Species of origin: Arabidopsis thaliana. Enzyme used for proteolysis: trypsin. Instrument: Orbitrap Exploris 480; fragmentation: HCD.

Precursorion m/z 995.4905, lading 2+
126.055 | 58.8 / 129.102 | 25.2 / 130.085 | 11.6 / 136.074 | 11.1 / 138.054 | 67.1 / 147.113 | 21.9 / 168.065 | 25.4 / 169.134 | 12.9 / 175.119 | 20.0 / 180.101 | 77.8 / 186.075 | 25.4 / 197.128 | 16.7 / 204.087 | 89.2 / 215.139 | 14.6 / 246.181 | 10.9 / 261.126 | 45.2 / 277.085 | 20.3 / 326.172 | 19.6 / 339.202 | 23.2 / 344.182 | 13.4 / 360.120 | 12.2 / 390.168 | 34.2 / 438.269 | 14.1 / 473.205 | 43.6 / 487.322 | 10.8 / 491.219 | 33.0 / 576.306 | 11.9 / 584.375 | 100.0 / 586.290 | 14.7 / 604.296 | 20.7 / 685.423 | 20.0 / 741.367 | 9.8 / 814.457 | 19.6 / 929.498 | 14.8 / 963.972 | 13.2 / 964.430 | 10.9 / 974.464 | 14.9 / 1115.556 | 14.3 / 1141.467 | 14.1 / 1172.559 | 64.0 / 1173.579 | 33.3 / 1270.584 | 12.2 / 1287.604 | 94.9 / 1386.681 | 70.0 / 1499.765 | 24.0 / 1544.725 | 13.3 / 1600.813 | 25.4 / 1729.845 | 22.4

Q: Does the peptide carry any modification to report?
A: Yes, it has oxidation on M2.

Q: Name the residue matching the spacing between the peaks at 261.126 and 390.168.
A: Measured gap 129.042 versus residue mass 129.043: a match to glutamate (E).

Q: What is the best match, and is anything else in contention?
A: {"LM[+15.9949]ETLVDGGEDETPLQVK": "high, 99%"}

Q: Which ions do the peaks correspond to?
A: y1-H2O (129.10); y1-NH3 (130.09); y1 (147.11); b2-CH4SO (197.13); int TL (215.14); y2 (246.18); b2 (261.13); int M[+15.9949]E (277.09); b3-CH4SO (326.17); int PLQ (339.20); int ETL (344.18); b3 (390.17); int PLQV (438.27); b4-H2O (473.21); y4 (487.32); b4 (491.22); a5 (576.31); y5 (584.38); b5-H2O (586.29); b5 (604.30); y6 (685.42); y14-H2O++ (741.37); y7 (814.46); y8 (929.50); y10 (1115.56); y12-NH3 (1270.58); y12 (1287.60); y13 (1386.68); y14 (1499.77); y15 (1600.81); y16 (1729.85)